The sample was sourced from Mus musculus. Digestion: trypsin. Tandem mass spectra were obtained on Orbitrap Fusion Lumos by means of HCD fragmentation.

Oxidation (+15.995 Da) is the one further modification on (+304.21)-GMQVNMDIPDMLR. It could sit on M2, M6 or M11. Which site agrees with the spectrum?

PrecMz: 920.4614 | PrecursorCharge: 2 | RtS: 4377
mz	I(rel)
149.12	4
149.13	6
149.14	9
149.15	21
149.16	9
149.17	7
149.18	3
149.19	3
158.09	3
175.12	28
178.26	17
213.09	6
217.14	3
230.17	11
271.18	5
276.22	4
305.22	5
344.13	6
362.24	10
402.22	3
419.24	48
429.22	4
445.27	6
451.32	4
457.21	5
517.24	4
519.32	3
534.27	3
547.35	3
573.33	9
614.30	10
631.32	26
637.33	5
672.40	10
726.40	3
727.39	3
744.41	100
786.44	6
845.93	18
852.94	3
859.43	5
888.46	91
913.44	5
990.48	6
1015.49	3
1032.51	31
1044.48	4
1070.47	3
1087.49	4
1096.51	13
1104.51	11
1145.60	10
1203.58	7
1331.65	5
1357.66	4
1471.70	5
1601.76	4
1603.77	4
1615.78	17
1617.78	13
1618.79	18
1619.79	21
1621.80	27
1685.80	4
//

Answer: M2 ((+304.21)-GM(+15.99)QVNMDIPDMLR). Localization to M2 is in line with y8 at 990.48, y9 at 1104.51 and y10 at 1203.58; localization to M6 is not. Agreement with y3 at 419.24, y5 at 631.32 and y6 at 744.41 is found for M2 but not for M11.

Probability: 99%
Fragment matches: y1-NH3 = 158.09, y1 = 175.12, int(PD) = 213.09, y2-NH3 = 271.18, tag ion = 305.22, int(PDM) = 344.13, b1 = 362.24, y3-NH3 = 402.22, y3 = 419.24, b2-CH4SO = 445.27, int(MDIP) = 457.21, y4-NH3 = 517.24, y4 = 534.27, b3-CH4SO = 573.33, y5-NH3 = 614.30, y5 = 631.32, b3 = 637.33, b4-CH4SO = 672.40, y6-H2O = 726.40, y6-NH3 = 727.39, y6 = 744.41, b5-CH4SO = 786.44, y7 = 859.43, prec-CH4SO++ = 888.46, y8 = 990.48, b7-CH4SO = 1032.51, y9-NH3 = 1087.49, b7 = 1096.51, y9 = 1104.51, b8-CH4SO = 1145.60, y10 = 1203.58, y11 = 1331.65